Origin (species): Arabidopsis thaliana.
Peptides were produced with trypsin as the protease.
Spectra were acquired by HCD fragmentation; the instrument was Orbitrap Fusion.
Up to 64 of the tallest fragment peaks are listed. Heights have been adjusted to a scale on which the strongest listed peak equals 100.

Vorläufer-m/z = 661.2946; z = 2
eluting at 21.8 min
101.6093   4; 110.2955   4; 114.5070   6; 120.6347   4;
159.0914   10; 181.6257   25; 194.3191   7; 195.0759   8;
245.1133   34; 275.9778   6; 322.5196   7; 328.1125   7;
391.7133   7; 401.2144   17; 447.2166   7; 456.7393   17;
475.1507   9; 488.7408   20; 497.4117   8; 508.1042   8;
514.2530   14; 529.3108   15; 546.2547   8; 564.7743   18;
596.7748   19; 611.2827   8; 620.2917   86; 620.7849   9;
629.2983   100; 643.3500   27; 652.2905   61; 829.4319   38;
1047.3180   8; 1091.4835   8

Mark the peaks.
245.1133 (y2) | 401.2144 (y3) | 529.3108 (y4) | 643.3500 (y5) | 829.4319 (y6) | 488.7408 (y7++) | 1091.4835 (y8) | 546.2547 (y8++) | 596.7748 (y9++) | 456.7393 (y7-CH4SO++) | 514.2530 (y8-CH4SO++) | 564.7743 (y9-CH4SO++) | 328.1125 (b3-H2O) | 475.1507 (b4-H2O) | 629.2983 (p-CH4SO++) | 652.2905 (p-H2O++) | 159.0914 (immonium W)

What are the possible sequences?
1) ETDM[Oxidation]WNKRPE | high, 99%

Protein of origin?
Nucleic acid-binding protein (MGN6.19, F4JXC2), residues 198 to 207; number of other genes with the same peptide: 5.

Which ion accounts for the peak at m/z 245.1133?
The ion y2 accounts for m/z 245.1133: the last 2 residues (PE), charge 1+.

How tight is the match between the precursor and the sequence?
-1.7 ppm, based on a calculated m/z of 661.2957.

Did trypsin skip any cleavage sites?
The number of missed sites is 1: after K7.